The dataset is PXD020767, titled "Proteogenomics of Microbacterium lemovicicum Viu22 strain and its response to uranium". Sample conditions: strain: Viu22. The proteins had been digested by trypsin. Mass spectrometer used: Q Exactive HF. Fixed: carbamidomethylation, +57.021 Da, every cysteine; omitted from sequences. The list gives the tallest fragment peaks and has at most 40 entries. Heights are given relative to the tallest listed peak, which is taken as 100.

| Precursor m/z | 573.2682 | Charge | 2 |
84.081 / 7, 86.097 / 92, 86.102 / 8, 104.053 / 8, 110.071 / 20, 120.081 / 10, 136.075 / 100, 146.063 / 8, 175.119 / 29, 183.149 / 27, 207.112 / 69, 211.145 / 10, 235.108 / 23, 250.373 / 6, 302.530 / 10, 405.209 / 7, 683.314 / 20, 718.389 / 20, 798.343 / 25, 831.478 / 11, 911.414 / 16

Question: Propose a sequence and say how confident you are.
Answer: AYLDFMTER
Match probability: 0.99

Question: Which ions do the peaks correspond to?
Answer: imm(L/I) (86.097); imm(M) (104.053); imm(F) (120.081); imm(Y) (136.075); y(1) (175.119); a(2) (207.112); b(2) (235.108); y(3) (405.209); y(5) (683.314); y(6) (798.343)

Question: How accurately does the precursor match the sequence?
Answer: Against the calculated m/z of 573.2684, the error is -0.4 ppm.

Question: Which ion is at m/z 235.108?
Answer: m/z 235.108 is b(2): the first 2 residues (AY), charge 1+.

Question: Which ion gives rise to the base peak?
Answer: The ion imm(Y) gives the peak at m/z 136.075; it corresponds to the immonium ion of tyrosine.

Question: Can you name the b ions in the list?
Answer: b2.